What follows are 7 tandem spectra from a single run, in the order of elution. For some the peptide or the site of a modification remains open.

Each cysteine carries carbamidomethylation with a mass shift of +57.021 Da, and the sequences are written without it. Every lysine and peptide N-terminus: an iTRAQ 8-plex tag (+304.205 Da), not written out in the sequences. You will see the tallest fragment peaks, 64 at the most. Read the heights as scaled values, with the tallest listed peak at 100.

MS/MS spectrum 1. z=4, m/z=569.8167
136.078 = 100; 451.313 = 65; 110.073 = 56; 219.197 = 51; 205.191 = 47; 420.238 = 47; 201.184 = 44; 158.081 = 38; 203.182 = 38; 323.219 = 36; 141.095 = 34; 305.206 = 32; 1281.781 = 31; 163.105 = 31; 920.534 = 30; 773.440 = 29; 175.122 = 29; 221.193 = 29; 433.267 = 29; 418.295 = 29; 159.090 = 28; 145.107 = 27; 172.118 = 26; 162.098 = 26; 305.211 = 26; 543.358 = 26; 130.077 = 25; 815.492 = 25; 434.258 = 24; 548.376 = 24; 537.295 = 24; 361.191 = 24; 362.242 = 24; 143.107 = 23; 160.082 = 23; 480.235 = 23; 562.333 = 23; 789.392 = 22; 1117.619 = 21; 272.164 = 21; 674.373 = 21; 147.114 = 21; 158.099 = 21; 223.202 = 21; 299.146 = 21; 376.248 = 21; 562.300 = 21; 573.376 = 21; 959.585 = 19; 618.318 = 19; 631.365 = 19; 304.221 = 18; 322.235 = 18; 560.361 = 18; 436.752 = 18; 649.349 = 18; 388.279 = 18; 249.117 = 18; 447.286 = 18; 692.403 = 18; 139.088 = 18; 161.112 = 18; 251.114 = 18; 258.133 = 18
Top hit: QESASTSYFVAPRPK, probability 90%
Assignments: 136.078 imm(Y) | 433.267 b1 | 451.313 y1 | 548.376 y2 | 649.349 b3 | 789.392 b5-18 | 1281.781 y8

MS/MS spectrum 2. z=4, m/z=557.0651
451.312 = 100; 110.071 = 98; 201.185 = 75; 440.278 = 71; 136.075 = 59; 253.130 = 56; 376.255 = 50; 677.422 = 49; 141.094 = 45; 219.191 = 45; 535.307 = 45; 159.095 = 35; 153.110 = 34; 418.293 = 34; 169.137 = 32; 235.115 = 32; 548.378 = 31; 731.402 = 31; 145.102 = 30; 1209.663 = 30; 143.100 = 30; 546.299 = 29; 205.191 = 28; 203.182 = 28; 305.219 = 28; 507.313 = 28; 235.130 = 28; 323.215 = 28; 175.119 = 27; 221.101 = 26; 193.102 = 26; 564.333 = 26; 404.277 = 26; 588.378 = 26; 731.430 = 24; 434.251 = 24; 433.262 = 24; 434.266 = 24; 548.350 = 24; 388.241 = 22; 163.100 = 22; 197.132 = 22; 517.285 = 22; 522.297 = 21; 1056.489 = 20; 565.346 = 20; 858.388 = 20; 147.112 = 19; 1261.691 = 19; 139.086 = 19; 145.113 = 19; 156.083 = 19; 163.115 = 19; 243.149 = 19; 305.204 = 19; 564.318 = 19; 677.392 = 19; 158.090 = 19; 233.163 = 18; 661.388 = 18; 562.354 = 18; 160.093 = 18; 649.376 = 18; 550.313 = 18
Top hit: ETITAPVPFEFTHK, probability 90%
Assignments: 110.071 imm(H) | 434.251 b1 | 451.312 y1 | 507.313 a2 | 517.285 b2-18 | 535.307 b2 | 564.318 y12^3 | 588.378 y2 | 731.430 b4-18 | 1209.663 y7

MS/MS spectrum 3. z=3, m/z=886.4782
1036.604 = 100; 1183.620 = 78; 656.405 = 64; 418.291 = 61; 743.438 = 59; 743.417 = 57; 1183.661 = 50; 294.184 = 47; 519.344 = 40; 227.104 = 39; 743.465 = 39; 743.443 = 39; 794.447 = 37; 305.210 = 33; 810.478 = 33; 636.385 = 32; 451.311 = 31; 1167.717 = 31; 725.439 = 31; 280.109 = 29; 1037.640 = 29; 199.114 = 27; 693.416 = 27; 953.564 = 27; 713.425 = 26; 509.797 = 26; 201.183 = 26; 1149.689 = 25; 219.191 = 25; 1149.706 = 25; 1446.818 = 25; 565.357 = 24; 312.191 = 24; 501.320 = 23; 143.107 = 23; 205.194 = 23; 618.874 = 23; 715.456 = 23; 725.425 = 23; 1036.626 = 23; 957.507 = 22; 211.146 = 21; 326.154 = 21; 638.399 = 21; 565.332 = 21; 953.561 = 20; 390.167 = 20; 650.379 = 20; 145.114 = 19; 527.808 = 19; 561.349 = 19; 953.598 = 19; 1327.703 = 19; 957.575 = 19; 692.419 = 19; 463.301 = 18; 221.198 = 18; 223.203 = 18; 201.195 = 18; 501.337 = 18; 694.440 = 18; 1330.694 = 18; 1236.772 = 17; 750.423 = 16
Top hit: ITHSPLTICFPEYTGANK, probability 99%
Assignments: 305.210 intact tag | 312.191 int PLT | 390.167 int PEY | 418.291 b1 | 451.311 y1 | 501.337 b2-18 | 519.344 b2 | 527.808 b7^2 | 565.357 y2 | 636.385 y3 | 638.399 b3-18 | 656.405 b3 | 693.416 y4 | 725.425 b4-18 | 743.438 b4 | 794.447 y5 | 953.564 b6 | 957.507 y6 | 1036.604 b7-18 | 1149.689 b8-18 | 1167.717 b8 | 1183.620 y8 | 1327.703 b9 | 1330.694 y9

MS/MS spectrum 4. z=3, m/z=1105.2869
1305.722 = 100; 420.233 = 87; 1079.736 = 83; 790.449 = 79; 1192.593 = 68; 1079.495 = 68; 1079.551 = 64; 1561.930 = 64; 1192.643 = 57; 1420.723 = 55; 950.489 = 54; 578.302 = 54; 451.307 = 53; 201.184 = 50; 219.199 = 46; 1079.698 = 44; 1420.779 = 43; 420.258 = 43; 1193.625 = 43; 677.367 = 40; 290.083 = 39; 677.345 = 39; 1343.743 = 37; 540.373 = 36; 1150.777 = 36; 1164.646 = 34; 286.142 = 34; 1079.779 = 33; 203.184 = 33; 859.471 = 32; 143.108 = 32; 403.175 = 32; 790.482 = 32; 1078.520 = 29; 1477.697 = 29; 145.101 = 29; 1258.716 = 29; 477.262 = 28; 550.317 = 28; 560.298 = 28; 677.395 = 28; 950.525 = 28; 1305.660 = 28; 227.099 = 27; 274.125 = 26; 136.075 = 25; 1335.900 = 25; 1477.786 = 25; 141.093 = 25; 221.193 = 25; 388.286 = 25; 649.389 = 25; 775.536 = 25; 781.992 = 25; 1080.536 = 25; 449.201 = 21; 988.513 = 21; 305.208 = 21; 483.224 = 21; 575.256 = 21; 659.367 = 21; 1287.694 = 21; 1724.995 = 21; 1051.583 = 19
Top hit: DGTVLCELINGLYPEGQAPVKK, probability 99%
Assignments: 136.075 imm(Y) | 420.233 b1 | 477.262 b2 | 540.373 y4^2 | 550.317 a3 | 560.298 b3-18 | 578.302 b3 | 659.367 b4-18 | 677.367 b4 | 790.449 b5 | 950.489 b6 | 1079.551 b7 | 1079.736 y4 | 1150.777 y5 | 1287.694 b9-18 | 1305.722 b9 | 1561.930 y9 | 1724.995 y10

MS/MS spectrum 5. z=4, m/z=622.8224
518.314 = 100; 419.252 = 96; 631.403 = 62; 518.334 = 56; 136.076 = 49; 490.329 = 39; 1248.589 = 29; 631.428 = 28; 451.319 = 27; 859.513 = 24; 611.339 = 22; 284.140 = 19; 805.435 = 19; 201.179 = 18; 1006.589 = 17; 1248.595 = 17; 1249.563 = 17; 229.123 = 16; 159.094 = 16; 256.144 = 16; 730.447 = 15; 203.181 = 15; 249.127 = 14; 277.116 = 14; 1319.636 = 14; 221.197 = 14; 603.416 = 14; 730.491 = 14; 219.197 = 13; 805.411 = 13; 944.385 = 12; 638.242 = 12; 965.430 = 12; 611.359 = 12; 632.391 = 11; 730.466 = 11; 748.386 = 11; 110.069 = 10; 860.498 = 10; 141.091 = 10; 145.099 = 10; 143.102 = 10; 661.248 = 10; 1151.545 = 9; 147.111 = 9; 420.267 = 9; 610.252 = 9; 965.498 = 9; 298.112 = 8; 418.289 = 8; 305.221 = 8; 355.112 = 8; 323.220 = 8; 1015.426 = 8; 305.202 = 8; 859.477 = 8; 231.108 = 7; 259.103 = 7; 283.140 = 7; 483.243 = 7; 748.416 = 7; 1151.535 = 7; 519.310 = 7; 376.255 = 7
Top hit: TLLVQFYAPWCGHCK, probability 55%; alternatively other, probability 45%
Assignments: 110.069 imm(H) | 136.076 imm(Y) | 159.094 imm(W) | 451.319 y1 | 483.243 y5^2 | 611.339 y2 | 748.416 y3 | 805.435 y4 | 1151.535 y6 | 1248.589 y7 | 1319.636 y8

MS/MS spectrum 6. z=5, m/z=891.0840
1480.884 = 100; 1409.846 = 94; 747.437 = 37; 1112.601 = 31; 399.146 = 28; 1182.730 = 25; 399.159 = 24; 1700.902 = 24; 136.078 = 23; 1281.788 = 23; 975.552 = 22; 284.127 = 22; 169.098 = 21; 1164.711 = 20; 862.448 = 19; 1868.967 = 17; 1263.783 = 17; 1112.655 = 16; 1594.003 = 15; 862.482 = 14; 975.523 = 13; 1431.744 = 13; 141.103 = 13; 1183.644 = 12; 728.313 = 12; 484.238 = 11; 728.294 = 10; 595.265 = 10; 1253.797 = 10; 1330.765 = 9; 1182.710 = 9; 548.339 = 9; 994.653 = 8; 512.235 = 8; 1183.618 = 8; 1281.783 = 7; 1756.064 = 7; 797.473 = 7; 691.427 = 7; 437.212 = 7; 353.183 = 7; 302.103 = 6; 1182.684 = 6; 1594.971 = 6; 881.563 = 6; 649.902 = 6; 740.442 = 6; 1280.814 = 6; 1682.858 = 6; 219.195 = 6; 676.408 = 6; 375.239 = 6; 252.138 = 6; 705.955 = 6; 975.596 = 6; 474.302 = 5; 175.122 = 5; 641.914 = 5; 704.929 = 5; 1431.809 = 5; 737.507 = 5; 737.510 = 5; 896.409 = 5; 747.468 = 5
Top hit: KGSITSVQAIYVPADDLTDPAPATTFAHLDATTVLSR, probability 99%
Assignments: 136.078 imm(Y) | 141.103 int PA-28 | 169.098 int PA | 175.122 y1 | 375.239 y3 | 437.212 int AHLD | 474.302 y4 | 512.235 int PADDL | 676.408 y6 | 737.510 b1 | 747.437 y7 | 862.448 y8 | 881.563 b3 | 975.552 y9 | 994.653 b4 | 1112.601 y10 | 1164.711 b6-18 | 1182.730 b6 | 1183.644 y11 | 1253.797 a7 | 1263.783 b7-18 | 1281.788 b7 | 1409.846 b8 | 1431.744 y13 | 1480.884 b9 | 1594.003 b10 | 1682.858 y16-18 | 1700.902 y16 | 1868.967 y18

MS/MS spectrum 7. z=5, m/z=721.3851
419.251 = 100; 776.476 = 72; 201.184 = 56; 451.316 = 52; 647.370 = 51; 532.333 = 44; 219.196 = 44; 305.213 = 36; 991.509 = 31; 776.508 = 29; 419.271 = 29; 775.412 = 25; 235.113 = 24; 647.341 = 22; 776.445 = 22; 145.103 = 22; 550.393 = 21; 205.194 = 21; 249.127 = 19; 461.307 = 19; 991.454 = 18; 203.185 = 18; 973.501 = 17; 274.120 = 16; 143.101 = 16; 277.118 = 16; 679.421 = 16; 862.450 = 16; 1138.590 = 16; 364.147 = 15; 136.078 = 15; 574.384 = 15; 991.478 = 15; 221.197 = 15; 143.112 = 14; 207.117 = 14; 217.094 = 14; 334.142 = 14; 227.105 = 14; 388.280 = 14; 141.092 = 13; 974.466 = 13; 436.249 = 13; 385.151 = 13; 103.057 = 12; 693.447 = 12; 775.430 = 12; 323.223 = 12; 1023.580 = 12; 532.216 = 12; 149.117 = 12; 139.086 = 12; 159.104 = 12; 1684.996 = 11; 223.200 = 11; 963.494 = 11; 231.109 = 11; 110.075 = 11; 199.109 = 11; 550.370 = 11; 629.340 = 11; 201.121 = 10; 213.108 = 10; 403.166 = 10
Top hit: NIDQSEFEGFSFVNSEFLKPEVK, probability 99%
Assignments: 305.213 intact tag | 364.147 int SEF | 419.251 b1 | 451.316 y1 | 532.333 b2 | 550.393 y2 | 629.340 b3-18 | 647.370 b3 | 679.421 y3 | 775.430 b4 | 776.476 y4 | 862.450 b5 | 963.494 a6 | 973.501 b6-18 | 974.466 b6-17 | 991.509 b6 | 1138.590 b7 | 1684.996 y9

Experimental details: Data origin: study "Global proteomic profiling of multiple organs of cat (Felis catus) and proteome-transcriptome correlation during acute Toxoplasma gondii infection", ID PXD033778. Origin (species): Felis catus. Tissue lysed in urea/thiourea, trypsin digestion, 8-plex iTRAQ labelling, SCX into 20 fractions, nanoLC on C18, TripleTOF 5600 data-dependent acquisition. Recorded for this sample: time: 7 days post-infection. Enzyme used for proteolysis: trypsin. Recorded on TripleTOF 5600.